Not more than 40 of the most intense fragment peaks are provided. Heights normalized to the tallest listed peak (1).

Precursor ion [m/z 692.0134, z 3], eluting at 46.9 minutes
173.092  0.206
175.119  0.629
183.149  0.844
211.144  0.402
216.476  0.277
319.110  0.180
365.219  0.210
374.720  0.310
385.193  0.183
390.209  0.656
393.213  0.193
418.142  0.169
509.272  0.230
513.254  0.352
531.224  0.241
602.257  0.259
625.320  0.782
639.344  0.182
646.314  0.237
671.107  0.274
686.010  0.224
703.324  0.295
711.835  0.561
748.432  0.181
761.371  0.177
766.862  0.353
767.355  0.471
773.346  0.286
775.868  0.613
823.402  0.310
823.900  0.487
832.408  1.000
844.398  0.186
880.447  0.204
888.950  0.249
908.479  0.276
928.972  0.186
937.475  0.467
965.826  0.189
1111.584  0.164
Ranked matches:
- EAPILQMEQNGDFGRGRR (0.90)
Modifications: none | Precursor mass error: +0.5 ppm | Share of listed intensity explained: 64% | Protein's organism: Mus musculus | Observed mass: 2073.018 Da | Residues the ladder does not order: E1-A2, E8-D12, F13-R17
Marked peaks: 173.09 a(2), 175.12 y(1), 183.15 internal-PI-CO, 211.14 internal-PI, 374.72 y(6)^2, 393.21 b(4)-H2O, 625.32 y(16)^3, 646.31 y(11)^2, 686.01 precursor-H2O^3, 703.32 y(12)-NH3^2, 711.84 y(12)^2, 748.43 y(6), 766.86 y(13)-H2O^2, 767.36 y(13)-NH3^2, 775.87 y(13)^2, 823.40 y(14)-H2O^2, 823.90 y(14)-NH3^2, 832.41 y(14)^2, 888.95 y(15)^2, 937.48 y(16)^2

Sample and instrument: The material is from Mus musculus. Sample details: strain: NRAS-mutated mouse melanoma cells; material: cultured melanoma cells; medium: HAM F-12 with 10% fetal bovine serum; extract: anti-ARAF immunoprecipitation, on-bead tryptic digest. The proteins underwent trypsin digestion. Fragmentation by HCD; spectra measured on Q Exactive HF-X.